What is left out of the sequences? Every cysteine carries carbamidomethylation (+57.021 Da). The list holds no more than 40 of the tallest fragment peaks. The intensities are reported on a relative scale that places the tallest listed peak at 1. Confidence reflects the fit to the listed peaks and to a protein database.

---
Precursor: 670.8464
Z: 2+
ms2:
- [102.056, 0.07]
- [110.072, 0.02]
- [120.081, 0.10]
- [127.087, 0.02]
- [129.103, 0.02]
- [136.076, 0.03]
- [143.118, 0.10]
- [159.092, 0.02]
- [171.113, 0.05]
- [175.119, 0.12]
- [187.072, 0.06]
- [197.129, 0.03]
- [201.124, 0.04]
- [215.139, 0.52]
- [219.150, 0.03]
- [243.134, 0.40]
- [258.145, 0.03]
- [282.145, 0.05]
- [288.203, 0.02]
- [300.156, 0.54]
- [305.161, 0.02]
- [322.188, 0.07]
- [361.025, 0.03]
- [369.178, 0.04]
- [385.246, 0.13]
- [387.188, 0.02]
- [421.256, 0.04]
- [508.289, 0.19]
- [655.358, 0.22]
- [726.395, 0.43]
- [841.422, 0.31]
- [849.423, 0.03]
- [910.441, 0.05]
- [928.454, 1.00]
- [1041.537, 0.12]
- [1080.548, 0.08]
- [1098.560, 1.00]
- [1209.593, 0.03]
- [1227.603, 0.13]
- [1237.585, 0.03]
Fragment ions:
ion	m/z
Imm-E	102.056
Imm-F	120.081
internal GL-CO	143.118
internal GL	171.113
y1	175.119
internal EG	187.072
internal LS	201.124
a2	215.139
b2	243.134
internal GLS	258.145
b3-H2O	282.145
b3	300.156
y2-NH3	305.161
y2	322.188
internal EGLS	387.188
y3	421.256
y4	508.289
y5	655.358
y6	726.395
y7	841.422
y8-H2O	910.441
y8	928.454
y9	1041.537
y10-H2O	1080.548
y10	1098.560
y11-H2O	1209.593
y11	1227.603
Top hit: LEGLSDAFSVFR, 0.99
Formula: C61H93N15O19 | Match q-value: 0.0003 | Organism: Enterobacter cloacae | Order not shown by the fragments: none

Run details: The sample originates from Enterobacter cloacae. The sample: strain: ATCC 23355; material: cell lysate; extract: streptavidin enrichment of click-labelled proteins. The enzyme used for digestion was trypsin. Measurements were performed with Q Exactive Plus as the instrument. Processing: isotope clusters collapsed and converted to charge 1; other peaks left as measured.